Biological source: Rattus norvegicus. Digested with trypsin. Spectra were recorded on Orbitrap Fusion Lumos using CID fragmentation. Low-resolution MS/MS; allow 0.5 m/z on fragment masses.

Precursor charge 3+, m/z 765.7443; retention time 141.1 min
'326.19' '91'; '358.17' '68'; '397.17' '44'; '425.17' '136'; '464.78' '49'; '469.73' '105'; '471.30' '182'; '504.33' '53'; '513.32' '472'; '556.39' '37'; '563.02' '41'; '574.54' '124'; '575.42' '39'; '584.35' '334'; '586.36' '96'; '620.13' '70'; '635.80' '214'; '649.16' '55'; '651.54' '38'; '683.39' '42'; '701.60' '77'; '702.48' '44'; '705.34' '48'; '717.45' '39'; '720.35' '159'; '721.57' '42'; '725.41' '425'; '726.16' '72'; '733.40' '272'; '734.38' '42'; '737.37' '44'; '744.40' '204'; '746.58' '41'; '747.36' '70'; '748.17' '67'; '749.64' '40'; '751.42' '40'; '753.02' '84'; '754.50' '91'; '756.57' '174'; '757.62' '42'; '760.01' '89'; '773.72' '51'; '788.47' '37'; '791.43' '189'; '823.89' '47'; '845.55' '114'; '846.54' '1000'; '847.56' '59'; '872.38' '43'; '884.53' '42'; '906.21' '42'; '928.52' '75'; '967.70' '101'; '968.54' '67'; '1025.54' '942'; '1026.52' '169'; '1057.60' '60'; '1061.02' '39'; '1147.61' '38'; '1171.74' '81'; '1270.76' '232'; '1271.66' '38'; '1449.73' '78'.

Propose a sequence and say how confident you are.
[+229.1629]-YINLIPNNVPHAATC[+57.0215]NVR
Est. probability: 99%

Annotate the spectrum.
  720.35 y6
  791.43 y7
  928.52 y8
  464.78 y8²⁺
  1025.54 y9
  513.32 y9²⁺
  563.02 y10²⁺
  1449.73 y13
  725.41 y13²⁺
  733.40 b4
  846.54 b5
  1057.60 b7
  1171.74 b8
  586.36 b8²⁺
  1270.76 b9
  635.80 b9²⁺
  753.02 b11²⁺
  788.47 b12²⁺
  823.89 b13²⁺
  1061.02 b17²⁺
  504.33 y9-H2O²⁺
  744.40 b11-NH3²⁺ or b11-H2O²⁺
  760.01 p-H2O³⁺
  734.38 b4 isotope
  847.56 b5 isotope
  1026.52 y9 isotope
  1271.66 b9 isotope

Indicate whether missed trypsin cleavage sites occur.
The peptide contains none.